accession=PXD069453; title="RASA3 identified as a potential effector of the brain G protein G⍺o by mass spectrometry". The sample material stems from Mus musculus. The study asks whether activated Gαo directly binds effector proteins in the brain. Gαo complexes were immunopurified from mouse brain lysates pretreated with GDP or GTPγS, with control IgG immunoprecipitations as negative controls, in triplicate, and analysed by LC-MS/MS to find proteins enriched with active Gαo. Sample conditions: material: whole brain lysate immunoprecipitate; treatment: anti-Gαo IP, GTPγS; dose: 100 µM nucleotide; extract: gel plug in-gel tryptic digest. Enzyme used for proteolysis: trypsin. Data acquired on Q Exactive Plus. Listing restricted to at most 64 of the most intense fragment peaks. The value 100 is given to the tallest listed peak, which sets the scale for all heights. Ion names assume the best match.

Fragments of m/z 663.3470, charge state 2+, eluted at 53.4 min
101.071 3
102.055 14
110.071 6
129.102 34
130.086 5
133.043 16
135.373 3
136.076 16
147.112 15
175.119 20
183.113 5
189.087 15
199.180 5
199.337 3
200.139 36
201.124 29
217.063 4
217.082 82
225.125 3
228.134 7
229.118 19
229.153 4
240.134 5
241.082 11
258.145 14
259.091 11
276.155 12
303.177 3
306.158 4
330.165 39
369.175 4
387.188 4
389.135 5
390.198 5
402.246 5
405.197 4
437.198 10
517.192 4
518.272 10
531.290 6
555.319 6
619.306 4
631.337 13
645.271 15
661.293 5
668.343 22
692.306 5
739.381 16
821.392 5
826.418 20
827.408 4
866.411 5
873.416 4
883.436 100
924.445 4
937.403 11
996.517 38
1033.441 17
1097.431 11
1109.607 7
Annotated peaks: 175.119 -> y(1) +R; 303.177 -> y(2) +Q; 402.246 -> y(3) +V; 531.290 -> y(4) +E; 668.343 -> y(5) +H; 739.381 -> y(6) +A; 826.418 -> y(7) +S; 883.436 -> y(8) +G; 996.517 -> y(9) +L; 1109.607 -> y(10) +L; 217.082 -> b(2) +SQ(+0.98); 330.165 -> b(3) +L; 924.445 -> b(9); 405.197 -> y(7)-NH3^2; 866.411 -> y(8)-NH3; 189.087 -> a(2); 200.139 -> VQ-CO internal; 201.124 -> EV-CO internal; 228.134 -> VQ internal; 229.118 -> EV internal; 240.134 -> LGS-H2O internal; 258.145 -> LGS internal; 101.071 -> imm(Q); 102.055 -> imm(E); 110.071 -> imm(H)
Candidate sequences:
1. SQ(+0.98)LLGSAHEVQR: very strong, 98%
Calculated monoisotopic mass: 1324.6735 Da | Precursor mass error: +4.5 ppm | Matched intensity: 64% | Protein match: Spectrin alpha chain, non-erythrocytic 1 (Sptan1, P16546) | Protein positions: 1226-1237 | Taxon: Mus musculus